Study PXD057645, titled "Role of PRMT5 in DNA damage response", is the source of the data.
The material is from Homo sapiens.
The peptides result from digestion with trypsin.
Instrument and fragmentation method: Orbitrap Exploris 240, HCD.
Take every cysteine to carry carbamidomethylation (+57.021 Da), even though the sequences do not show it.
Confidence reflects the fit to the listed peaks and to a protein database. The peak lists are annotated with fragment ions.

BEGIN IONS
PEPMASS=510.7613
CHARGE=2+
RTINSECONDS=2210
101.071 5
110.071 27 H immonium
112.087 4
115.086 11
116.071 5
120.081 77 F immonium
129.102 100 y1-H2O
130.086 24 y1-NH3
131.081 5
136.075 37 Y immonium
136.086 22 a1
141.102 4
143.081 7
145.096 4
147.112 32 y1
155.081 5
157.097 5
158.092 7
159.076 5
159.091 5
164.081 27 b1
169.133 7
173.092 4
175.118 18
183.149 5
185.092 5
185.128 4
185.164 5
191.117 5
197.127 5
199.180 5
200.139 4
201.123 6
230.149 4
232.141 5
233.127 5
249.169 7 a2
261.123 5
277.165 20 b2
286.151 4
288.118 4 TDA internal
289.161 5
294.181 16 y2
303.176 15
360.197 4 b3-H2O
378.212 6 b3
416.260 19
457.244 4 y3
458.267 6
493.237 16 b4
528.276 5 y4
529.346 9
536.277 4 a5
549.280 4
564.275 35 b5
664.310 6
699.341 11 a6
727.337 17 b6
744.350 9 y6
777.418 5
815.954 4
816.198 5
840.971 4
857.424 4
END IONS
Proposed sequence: [+26.0157]-HLTDAYFK, 0.90
Mods: an acetaldehyde adduct on the N-terminus
Calculated monoisotopic mass: 1019.5076 Da
Error: +0.4 ppm
Intensity explained: 66%
Bond coverage: 7 of 7
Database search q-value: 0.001
Observed mass: 1019.508 Da